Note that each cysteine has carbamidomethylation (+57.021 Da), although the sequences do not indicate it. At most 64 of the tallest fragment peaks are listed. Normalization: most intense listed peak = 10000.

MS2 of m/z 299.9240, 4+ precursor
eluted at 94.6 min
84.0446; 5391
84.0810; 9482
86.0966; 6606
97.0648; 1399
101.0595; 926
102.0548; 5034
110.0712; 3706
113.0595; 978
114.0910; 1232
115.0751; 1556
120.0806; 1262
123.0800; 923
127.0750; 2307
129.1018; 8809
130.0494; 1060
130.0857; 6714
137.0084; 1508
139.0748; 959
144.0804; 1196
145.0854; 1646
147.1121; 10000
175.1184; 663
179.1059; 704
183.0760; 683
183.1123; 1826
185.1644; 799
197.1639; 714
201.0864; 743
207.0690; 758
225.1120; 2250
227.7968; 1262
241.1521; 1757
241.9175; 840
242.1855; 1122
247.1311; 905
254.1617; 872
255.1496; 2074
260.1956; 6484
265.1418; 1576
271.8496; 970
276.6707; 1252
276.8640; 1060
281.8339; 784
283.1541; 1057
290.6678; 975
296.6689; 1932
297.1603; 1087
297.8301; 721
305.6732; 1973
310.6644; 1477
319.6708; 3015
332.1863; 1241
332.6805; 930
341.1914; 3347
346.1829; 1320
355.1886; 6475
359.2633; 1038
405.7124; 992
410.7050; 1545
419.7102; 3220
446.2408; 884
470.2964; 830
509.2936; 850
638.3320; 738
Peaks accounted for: y1 147.1121, y2 260.1956, y3 359.2633, b4 509.2936, b4++ 255.1496, b5 638.3320, b5++ 319.6708, b6++ 355.1886, b7++ 419.7102, y1-H2O 129.1018, y1-NH3 130.0857, y2-H2O 242.1855, y4-H2O 470.2964, b5-H2O++ 310.6644, b6-H2O++ 346.1829, b7-H2O++ 410.7050, int(EA-H2O) 183.0760, int(EA) 201.0864, imm E-H2O 84.0446, imm K-NH3 84.0810, imm L/I 86.0966, imm E 102.0548, imm H 110.0712
Possible sequences: {"RKSHEAEVLK": "very high"}
Modifications: none | Formula: C51H89N17O16 | Theoretical neutral mass: 1195.6673 Da | Mass error: -0.4 ppm | Matched intensity: 63% | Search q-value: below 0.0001 | Observed mass: 1195.667 Da

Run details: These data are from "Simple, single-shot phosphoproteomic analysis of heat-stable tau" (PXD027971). Species in the dataset: Macaca mulatta and Rattus norvegicus. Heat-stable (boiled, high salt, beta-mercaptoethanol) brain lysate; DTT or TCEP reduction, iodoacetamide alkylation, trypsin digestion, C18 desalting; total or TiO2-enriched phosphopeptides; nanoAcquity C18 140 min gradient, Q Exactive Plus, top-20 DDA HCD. The proteins had been digested by trypsin.